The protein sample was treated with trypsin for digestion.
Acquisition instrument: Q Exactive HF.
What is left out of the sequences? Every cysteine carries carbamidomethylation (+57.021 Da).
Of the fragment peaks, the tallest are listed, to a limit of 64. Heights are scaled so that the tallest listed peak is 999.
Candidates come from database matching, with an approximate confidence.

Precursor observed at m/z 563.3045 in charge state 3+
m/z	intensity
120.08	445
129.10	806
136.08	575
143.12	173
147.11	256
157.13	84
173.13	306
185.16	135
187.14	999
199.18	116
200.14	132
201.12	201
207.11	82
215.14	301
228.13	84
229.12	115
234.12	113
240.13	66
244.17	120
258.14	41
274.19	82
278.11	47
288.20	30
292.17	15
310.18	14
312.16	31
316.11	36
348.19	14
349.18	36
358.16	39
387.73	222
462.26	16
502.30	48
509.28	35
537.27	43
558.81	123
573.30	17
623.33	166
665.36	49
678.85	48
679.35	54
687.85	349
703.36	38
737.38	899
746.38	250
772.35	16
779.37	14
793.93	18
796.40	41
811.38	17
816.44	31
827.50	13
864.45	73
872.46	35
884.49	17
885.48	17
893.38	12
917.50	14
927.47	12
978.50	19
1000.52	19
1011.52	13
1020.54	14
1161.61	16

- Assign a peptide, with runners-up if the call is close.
  TIVEEVQDGRVISSR
Conf.: secure, 99%

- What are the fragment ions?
  int(IS-CO) (173.13), a2 (187.14), int(VQ-CO) (200.14), int(IS) (201.12), b2 (215.14), int(VQ) (228.13), int(VE) (229.12), y3 (349.18), int(VEE) (358.16), y7++ (387.73), y4 (462.26), y9++ (509.28), y10++ (558.81), y11++ (623.33), y12-H2O++ (678.85), y12-H2O++ isotope (679.35), y12++ (687.85), y13++ (737.38), y14++ (793.93), y8-NH3 (872.46), y9-NH3 (1000.52)

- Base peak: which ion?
  m/z 187.14 is a2: the first 2 residues (TI), charge 1+, minus CO.

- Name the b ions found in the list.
  b2.

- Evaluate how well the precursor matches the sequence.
  Calculation gives m/z 563.3040, hence an error of +1.0 ppm.

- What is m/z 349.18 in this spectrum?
  You are looking at y3 at m/z 349.18, which corresponds to the last 3 residues (SSR), charge 1+.